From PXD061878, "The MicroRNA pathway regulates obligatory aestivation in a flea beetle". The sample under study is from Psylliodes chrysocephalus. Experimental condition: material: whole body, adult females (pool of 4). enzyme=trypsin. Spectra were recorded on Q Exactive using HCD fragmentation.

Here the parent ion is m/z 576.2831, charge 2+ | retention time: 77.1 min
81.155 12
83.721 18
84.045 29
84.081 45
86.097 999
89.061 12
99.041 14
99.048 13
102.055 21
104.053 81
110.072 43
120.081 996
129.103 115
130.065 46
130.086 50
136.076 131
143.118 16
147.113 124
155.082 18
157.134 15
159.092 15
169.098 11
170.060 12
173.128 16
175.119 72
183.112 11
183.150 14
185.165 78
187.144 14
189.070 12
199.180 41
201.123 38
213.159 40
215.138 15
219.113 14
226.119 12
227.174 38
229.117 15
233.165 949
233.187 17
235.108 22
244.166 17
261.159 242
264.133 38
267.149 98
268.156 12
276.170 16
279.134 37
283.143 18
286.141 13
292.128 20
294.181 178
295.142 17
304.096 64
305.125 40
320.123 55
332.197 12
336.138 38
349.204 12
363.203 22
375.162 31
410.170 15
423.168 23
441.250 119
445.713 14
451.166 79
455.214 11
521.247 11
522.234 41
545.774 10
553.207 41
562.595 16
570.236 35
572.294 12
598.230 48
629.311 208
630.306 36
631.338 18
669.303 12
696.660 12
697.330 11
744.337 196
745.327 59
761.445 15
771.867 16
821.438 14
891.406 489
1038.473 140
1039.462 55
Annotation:
* 147.113 = y1
* 294.181 = y2
* 441.250 = y3
* 572.294 = y4
* 629.311 = y5
* 744.337 = y6
* 891.406 = y7
* 1038.473 = y8
* 261.159 = b2
* 129.103 = y1-H2O
* 130.086 = y1-NH3
* 276.170 = y2-H2O
* 233.165 = a2
* 189.070 = GM internal
* 267.149 = FF-CO internal
* 295.142 = FF internal
* 304.096 = DGM internal
* 320.123 = FDG internal
* 336.138 = GMF internal
* 410.170 = FFD internal
* 451.166 = FDGM internal
* 84.081 = imm K-NH3
* 86.097 = imm L/I
* 104.053 = imm M
* 120.081 = imm F
Shortlist:
- LFFDGMFFK, 99%
Modifications: none; Molecular formula: C59H78N10O12S; Precursor error: -0.4 ppm; Bonds covered: 8 of 8; Protein match: Splicing factor 3A subunit 1 (PSYICH_LOCUS733, A0A9P0G7E9); Location: 725-733; Protein's organism: Psylliodes chrysocephalus